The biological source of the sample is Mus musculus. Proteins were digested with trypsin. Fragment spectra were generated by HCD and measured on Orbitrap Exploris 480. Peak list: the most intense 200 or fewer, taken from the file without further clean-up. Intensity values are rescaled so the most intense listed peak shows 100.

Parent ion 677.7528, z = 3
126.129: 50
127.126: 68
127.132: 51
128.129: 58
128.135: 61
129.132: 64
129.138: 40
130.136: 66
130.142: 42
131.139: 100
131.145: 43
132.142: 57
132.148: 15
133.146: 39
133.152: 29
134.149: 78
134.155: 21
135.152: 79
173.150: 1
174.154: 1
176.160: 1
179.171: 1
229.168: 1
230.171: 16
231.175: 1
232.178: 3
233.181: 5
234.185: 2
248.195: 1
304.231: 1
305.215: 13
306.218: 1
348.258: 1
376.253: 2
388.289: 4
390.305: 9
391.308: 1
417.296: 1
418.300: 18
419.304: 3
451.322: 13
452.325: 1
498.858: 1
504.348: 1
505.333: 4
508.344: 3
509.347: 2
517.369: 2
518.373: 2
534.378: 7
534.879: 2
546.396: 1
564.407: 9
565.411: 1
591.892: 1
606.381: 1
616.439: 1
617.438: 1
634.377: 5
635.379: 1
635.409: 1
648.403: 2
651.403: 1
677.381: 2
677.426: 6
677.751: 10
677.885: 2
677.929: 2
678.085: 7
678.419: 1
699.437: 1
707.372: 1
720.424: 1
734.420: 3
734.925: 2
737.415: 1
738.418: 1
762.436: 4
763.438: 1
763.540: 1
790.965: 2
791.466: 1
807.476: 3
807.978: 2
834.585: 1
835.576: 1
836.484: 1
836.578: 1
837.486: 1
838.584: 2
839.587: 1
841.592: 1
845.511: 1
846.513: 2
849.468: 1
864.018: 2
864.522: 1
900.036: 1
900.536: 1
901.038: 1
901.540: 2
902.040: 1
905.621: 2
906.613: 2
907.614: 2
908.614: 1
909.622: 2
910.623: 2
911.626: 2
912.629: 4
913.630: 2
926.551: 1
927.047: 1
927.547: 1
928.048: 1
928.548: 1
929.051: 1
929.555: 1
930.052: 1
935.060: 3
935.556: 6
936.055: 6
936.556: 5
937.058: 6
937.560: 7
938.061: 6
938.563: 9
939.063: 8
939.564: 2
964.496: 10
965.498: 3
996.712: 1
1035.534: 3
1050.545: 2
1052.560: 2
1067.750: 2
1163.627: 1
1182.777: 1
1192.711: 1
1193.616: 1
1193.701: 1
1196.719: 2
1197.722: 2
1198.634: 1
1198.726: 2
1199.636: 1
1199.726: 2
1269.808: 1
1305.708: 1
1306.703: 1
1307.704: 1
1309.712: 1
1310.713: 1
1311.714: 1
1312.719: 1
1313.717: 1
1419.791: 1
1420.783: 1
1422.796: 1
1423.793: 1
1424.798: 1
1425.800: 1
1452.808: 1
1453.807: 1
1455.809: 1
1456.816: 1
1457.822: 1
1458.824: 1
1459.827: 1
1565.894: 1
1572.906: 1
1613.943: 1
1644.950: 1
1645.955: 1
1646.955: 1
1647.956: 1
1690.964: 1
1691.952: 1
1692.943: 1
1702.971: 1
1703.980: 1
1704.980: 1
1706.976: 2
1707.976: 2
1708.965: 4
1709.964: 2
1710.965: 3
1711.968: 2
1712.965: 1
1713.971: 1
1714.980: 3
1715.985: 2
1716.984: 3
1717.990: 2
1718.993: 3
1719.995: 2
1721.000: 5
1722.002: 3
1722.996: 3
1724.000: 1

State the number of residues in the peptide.
Peptide length = 10 residues.

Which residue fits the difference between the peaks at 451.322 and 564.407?
A residue mass of 113.084, that of leucine or isoleucine (L/I), matches the observed gap of 113.085.

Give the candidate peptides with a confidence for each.
[TMTpro]-ISEQSDAK[TMTpro]LK[TMTpro] 99%

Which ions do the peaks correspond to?
126.129 reporter, 127.126 reporter, 127.132 reporter, 128.129 reporter, 128.135 reporter, 129.132 reporter, 129.138 reporter, 130.136 reporter, 130.142 reporter, 131.139 reporter, 131.145 reporter, 132.142 reporter, 132.148 reporter, 133.146 reporter, 133.152 reporter, 134.149 reporter, 134.155 reporter, 135.152 reporter, 305.215 intact tag, 306.218 intact tag 13C, 390.305 a1+, 391.308 a1+ 13C, 418.300 b1+, 419.304 b1+ 13C, 451.322 y1+, 452.325 y1+ 13C, 498.858 y3++, 505.333 b2+, 534.378 y4++, 534.879 y4++ 13C, 546.396 y2-H2O+, 564.407 y2+, 565.411 y2+ 13C, 591.892 y5++, 606.381 a3+, 617.438 int AK[TMTpro]L, 634.377 b3+, 635.379 b3+ 13C, 635.409 y6++, 677.751 precursor+++, 678.085 precursor+++ 13C, 678.419 precursor+++ 13C2, 699.437 y7++, 734.420 b8++, 734.925 b8++ 13C, 762.436 b4+, 763.438 b4+ 13C, 790.965 b9++, 791.466 b9++ 13C, 807.476 y9++, 807.978 y9++ 13C, 849.468 b5+, 964.496 b6+, 965.498 b6+ 13C, 996.712 y3+, 1035.534 b7+, 1067.750 y4+, 1182.777 y5+, 1269.808 y6+, 1613.943 y9+
Probably mixed in: [TMTpro]-LVVNDGK[TMTpro] (2+), giving 508.344 y2+, 517.369 b2+, 616.439 b3+, 737.415 y4+, 836.484 y5+, 845.511 b5+, 935.556 y6+